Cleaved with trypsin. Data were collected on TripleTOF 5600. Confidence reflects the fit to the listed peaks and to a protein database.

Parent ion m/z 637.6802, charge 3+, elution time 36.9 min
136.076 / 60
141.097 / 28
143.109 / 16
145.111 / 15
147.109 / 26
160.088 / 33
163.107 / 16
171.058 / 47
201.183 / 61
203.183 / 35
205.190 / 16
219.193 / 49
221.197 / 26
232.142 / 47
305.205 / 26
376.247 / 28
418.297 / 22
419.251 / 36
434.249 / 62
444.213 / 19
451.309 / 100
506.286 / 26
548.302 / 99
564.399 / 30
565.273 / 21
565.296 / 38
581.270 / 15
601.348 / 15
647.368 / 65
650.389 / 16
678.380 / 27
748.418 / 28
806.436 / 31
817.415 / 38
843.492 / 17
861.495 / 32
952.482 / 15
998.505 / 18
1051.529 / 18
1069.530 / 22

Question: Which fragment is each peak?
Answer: 232.14 = y2 +GR; 444.21 = y4 +PD; 581.27 = y5 +H; 376.25 = b1 +[iTRAQ8plex]-A; 548.30 = b3 +GD; 647.37 = b4 +V; 861.50 = b6 +IT; 843.49 = b6-H2O

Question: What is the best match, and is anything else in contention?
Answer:
#1 [iTRAQ8plex]-AGDVITVLEQHPDGR | very high